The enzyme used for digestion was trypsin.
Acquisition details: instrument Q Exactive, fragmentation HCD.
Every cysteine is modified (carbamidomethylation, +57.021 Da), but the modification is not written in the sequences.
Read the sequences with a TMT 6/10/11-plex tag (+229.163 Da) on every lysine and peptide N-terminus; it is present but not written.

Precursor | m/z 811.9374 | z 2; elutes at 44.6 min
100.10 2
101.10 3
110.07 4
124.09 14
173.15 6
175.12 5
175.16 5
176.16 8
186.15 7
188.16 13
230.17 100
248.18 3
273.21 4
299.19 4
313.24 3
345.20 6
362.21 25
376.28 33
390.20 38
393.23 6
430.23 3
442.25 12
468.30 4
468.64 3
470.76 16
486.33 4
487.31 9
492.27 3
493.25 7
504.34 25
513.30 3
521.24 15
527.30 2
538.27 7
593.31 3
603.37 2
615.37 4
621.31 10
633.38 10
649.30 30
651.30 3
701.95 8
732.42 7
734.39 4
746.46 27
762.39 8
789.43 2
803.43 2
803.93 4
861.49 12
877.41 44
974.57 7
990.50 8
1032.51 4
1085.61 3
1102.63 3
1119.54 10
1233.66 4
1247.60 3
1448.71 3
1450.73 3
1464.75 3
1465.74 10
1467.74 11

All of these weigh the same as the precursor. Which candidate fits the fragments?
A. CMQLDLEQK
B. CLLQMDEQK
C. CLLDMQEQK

Answer: A (CMQLDLEQK).

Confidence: 99%
Fragment assignments:
mz,ion
230.17,whole tag
362.21,a1
376.28,y1
390.20,b1
486.33,y2-H2O
487.31,y2-NH3
493.25,a2
504.34,y2
521.24,b2
615.37,y3-H2O
621.31,a3
633.38,y3
649.30,b3
734.39,a4
746.46,y4
762.39,b4
803.43,precursor-NH3²⁺
803.93,precursor-NH3²⁺ 13C
861.49,y5
877.41,b5
974.57,y6
990.50,b6
1085.61,y7-NH3
1102.63,y7
1119.54,b7
1233.66,y8
1247.60,b8